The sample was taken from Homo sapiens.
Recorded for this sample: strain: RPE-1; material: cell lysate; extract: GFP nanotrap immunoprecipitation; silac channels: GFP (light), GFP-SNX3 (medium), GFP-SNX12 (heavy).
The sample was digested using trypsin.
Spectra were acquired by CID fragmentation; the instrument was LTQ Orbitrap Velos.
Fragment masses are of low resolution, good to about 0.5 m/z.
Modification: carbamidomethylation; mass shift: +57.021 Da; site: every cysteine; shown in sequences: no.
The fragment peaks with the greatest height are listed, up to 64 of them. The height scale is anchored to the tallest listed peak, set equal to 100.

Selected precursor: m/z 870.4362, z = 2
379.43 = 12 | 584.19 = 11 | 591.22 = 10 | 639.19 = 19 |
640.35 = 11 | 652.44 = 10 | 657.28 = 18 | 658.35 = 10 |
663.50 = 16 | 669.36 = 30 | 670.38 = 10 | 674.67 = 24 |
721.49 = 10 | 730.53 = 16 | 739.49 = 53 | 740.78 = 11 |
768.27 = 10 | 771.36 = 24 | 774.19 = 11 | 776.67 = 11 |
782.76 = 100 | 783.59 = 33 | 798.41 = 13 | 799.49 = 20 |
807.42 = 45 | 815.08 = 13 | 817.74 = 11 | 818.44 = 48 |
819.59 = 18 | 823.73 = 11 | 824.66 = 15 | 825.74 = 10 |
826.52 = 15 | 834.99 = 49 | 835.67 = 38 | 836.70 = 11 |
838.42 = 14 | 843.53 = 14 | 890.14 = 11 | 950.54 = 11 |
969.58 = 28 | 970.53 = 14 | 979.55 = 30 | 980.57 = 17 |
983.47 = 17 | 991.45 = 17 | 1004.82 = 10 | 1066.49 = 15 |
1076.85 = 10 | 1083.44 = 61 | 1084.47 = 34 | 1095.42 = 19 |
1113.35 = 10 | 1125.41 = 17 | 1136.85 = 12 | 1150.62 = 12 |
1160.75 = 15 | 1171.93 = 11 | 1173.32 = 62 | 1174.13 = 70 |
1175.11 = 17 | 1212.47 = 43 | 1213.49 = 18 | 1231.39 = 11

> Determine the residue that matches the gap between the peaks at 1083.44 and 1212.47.
Gap of 129.03 observed, consistent with residue mass 129.04 for glutamate (E).

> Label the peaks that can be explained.
669.36 y5+, 969.58 y8+ +VSN, 1083.44 y9+ +N, 1212.47 y10+ +E, 739.49 y12++ +EK[Label:13C(6)15N(2)], 657.28 b5+, 771.36 b6+ +N, 1231.39 b10+, 652.44 y5-NH3+, 1066.49 y9-NH3+, 639.19 b5-H2O+, 658.35 b5+ isotope, 670.38 y5+ isotope, 970.53 y8+ isotope, 1084.47 y9+ isotope

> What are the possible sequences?
- FDEK[Label:13C(6)15N(2)]ENVSNCIQLK[Label:13C(6)15N(2)]	0.99

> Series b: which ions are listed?
b5, b6 and b10.

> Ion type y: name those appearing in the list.
y5, y8, y9, y10 and y12.

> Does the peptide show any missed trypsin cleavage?
None were missed.